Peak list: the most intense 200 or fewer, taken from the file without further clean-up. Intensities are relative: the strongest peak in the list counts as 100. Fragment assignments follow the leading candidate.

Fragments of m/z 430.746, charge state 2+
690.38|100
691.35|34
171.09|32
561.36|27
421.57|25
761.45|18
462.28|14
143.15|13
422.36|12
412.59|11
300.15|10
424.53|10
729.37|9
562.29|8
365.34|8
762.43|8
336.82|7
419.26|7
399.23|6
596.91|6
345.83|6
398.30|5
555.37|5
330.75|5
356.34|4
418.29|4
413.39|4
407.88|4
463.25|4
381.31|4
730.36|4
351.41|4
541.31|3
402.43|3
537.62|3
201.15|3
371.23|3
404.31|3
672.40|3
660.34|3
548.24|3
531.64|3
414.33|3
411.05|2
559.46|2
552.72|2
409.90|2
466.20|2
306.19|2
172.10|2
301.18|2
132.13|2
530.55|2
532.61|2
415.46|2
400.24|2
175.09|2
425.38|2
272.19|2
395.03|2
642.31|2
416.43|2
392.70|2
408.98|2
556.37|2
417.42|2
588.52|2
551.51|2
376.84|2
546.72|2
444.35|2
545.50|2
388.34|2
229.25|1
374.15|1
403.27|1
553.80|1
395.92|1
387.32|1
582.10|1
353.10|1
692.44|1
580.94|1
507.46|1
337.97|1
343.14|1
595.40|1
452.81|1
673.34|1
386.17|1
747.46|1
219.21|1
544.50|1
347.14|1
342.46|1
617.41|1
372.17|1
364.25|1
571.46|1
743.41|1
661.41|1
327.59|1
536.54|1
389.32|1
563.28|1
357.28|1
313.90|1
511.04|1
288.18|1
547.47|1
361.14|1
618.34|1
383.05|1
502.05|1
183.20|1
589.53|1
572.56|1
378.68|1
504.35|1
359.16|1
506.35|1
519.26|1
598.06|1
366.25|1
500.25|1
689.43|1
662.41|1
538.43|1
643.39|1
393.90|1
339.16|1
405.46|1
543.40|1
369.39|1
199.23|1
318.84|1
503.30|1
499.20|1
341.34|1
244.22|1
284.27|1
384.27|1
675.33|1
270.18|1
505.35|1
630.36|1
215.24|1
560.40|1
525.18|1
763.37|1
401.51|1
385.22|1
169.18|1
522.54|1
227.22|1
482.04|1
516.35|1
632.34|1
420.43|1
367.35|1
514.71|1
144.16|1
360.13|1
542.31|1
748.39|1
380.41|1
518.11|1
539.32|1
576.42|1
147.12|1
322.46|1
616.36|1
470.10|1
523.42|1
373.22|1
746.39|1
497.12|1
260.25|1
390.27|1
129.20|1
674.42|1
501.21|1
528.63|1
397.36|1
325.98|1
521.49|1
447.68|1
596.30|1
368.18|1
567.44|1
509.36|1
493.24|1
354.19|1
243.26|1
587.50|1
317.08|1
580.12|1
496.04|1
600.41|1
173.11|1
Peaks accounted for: 690.38 y6, 691.35 y6 iso1, 171.09 b2, 561.36 y5, 421.57 parent-H2O++, 761.45 y7, 462.28 y4, 143.15 a2, 300.15 b3, 729.37 b7, 562.29 y5 iso1, 365.34 b7++, 762.43 y7 iso1, 399.23 b4, 555.37 b5, 463.25 y4 iso1, 730.36 b7 iso1, 201.15 y2-H2O, 371.23 a4, 672.40 y6-H2O, 306.19 y3, 132.13 y1, 400.24 b4 iso1, 272.19 a3, 556.37 b5 iso1, 673.34 y6-H2O iso1
Proposed sequence: VAEVRSSL - 99%
Modifications: none | Calculated monoisotopic mass: 859.4763 Da | Bonds covered: 6 of 7 | Stretches of unproven order: none

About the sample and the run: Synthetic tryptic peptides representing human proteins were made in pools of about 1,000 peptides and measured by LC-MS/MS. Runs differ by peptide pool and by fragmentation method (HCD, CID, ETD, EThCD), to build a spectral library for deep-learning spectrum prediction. Sample details: run type: standard; material: synthetic tryptic peptide pool. Spectra from Orbitrap Fusion ETD, fragmentation method CID. Fragment masses are of low resolution, good to about 0.5 m/z. The sample consists of synthetic peptides.